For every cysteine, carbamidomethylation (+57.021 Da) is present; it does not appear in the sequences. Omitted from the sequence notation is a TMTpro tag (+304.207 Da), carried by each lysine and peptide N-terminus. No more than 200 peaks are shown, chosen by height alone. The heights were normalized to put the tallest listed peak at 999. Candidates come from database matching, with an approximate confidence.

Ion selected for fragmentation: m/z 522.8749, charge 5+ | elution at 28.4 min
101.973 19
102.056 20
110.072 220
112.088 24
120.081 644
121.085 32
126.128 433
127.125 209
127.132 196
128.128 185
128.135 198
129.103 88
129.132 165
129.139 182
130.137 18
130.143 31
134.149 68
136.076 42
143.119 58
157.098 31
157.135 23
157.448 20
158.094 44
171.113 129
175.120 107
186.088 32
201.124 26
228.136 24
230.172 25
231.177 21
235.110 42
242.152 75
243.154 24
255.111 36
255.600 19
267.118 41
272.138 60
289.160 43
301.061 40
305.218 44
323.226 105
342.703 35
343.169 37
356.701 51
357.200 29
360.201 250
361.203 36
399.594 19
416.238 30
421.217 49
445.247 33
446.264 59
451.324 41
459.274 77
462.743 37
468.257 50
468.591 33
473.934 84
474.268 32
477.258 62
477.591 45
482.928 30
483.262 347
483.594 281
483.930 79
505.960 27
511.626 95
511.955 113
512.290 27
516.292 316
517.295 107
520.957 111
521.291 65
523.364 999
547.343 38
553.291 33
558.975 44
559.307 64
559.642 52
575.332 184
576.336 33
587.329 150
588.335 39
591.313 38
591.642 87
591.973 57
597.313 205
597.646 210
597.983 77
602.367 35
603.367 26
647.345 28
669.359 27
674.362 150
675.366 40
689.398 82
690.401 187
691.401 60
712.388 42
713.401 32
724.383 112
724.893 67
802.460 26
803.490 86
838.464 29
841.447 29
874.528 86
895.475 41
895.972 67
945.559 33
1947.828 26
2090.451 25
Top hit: RLTGFHETSNINDFSAGVANR
Assignment confidence: 99%
Not ruled out: none in contention
Theoretical neutral mass: 2609.3271 Da
Precursor error: +4.2 ppm
Explained intensity: 62%
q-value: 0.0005
Order not fixed by the main ion series: R1-T8
Peak labels: 120.081 (imm. F) | 126.128 (tag reporter) | 483.262 (b10^3) | 516.292 (y5) | 483.594 (b10^3 13C) | 360.201 (y3) | 110.072 (imm. H) | 597.646 (b13^3 13C) | 127.125 (tag reporter) | 597.313 (b13^3) | 128.135 (tag reporter) | 127.132 (tag reporter) | 128.128 (tag reporter) | 129.139 (tag reporter) | 129.132 (tag reporter) | 674.362 (y7) | 587.329 (y6) | 171.113 (internal VA) | 724.383 (b10^2) | 520.957 (b11^3) | 517.295 (y5 13C) | 175.120 (y1) | 129.103 (internal GV-CO) | 483.930 (b10^3 13C2) | 459.274 (y4) | 597.983 (b13^3 13C2) | 134.149 (tag reporter) | 895.972 (b13^2 13C) | 521.291 (b11^3 13C) | 559.307 (b12^3 13C) | 272.138 (y2-NH3) | 143.119 (internal VA-CO) | 559.642 (b12^3 13C2) | 305.218 (tag ion) | 558.975 (b12^3) | 158.094 (y1-NH3) | 289.160 (y2) | 235.110 (internal FS) | 895.475 (b13^2) | 675.366 (y7 13C) | 588.335 (y6 13C) | 361.203 (y3 13C) | 445.247 (b9^3) | 121.085 (imm. F 13C) | 186.088 (internal AN) | 130.143 (tag reporter) | 157.098 (internal GV) | 416.238 (b8^3) | 228.136 (internal NI) | 112.088 (imm. R-NH3) | 102.056 (imm. E) | 130.137 (tag reporter)

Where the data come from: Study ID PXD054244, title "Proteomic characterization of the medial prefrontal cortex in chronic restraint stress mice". The sample was obtained from Mus musculus. Enzyme: trypsin. For these measurements the instrument was Orbitrap Fusion Lumos.